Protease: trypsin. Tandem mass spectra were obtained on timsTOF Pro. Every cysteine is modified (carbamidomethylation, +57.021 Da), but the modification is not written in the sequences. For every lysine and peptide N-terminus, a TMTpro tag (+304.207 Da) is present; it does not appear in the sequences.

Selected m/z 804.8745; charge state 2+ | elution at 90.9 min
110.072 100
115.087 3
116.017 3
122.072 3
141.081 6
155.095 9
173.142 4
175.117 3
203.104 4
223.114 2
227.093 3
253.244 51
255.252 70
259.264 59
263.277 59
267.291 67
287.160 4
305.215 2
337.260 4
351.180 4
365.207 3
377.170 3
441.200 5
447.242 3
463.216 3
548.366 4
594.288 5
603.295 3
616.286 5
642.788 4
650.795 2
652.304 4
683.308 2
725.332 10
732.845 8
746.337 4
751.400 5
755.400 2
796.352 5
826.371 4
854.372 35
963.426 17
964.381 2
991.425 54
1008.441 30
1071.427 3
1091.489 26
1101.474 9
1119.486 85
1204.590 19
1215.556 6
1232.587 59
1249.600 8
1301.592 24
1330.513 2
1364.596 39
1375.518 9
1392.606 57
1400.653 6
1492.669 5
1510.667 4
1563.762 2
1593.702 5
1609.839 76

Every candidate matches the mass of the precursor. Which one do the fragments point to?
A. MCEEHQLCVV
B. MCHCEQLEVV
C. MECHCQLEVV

A, namely MCEEHQLCVV.

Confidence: high, 98%
Assigned peaks: y6 (755.400) | b3 (725.332) | b4 (854.372) | b5 (991.425) | b6 (1119.486) | b7 (1232.587) | b8 (1392.606) | b9²⁺ (746.337) | b6-H2O (1101.474) | b7-NH3 (1215.556) | a6 (1091.489) | precursor-NH3²⁺ (796.352) | Imm-H (110.072) | intact tag (305.215)